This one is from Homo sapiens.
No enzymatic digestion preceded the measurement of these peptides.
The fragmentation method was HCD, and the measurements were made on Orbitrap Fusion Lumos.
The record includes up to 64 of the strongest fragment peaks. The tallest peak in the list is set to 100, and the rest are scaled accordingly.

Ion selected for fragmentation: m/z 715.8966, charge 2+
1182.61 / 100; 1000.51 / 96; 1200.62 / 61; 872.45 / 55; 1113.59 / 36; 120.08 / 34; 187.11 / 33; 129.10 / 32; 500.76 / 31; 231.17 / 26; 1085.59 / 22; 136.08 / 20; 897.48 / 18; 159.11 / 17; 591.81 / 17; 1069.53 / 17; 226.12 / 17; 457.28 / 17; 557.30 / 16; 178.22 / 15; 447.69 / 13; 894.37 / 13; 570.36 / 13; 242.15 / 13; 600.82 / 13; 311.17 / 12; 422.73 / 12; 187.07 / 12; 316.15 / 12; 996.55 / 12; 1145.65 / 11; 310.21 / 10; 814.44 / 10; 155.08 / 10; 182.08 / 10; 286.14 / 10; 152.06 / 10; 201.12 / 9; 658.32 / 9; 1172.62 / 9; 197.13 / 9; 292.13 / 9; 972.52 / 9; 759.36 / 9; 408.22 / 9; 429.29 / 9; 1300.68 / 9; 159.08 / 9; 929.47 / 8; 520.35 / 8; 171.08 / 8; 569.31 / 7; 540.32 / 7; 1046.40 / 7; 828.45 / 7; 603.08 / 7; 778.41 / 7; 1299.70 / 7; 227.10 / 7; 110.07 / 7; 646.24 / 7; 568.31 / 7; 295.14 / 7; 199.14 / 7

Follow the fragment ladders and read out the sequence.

Precursor m/z 715.8966 at 2+ works out to 1429.779 Da neutral mass.

Stepping through the b ions from the N-terminus, beginning from a proton (1.007):
b 187.07: +186.06 = a mass that would fit W, or A + D, or E + G
b 286.14: +99.07 = V
b 658.32: +372.18 = a stretch that the mass alone does not identify
b 759.36: +101.04 = T
b 872.45: +113.09 = L/I
b 1000.51: +128.06 = Q
b 1113.59: +113.08 = L/I
b 1200.62: +87.03 = S
b 1299.70: +99.08 = V
Gap between the last b ion and the whole peptide (MH+, less water): 113.08 = L/I

The steps fix [186.06]V[372.18]TLQLSVL, where a mass stands for residues that they leave open. L stands for leucine or isoleucine, which have the same mass.

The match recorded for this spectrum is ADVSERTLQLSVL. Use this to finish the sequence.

186.06 = AD (calculated 186.064)
372.18 = SER (calculated 372.176)
Calculated mass 1429.778 Da; observed 1429.779 Da.

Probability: 99%
Fragment matches:
159.08 → a(2)
159.11 → int. VS-CO
187.07 → b(2)
187.11 → int. VS
201.12 → int. LS
231.17 → y(2)
242.15 → int. LQ
286.14 → b(3)
316.15 → int. VSE
500.76 → b(9)^2+
557.30 → b(10)^2+
591.81 → b(11)-H2O^2+
600.82 → b(11)^2+
658.32 → b(6)
759.36 → b(7)
872.45 → b(8)
972.52 → a(9)
1000.51 → b(9)
1085.59 → a(10)
1113.59 → b(10)
1145.65 → y(10)
1182.61 → b(11)-H2O
1200.62 → b(11)
1299.70 → b(12)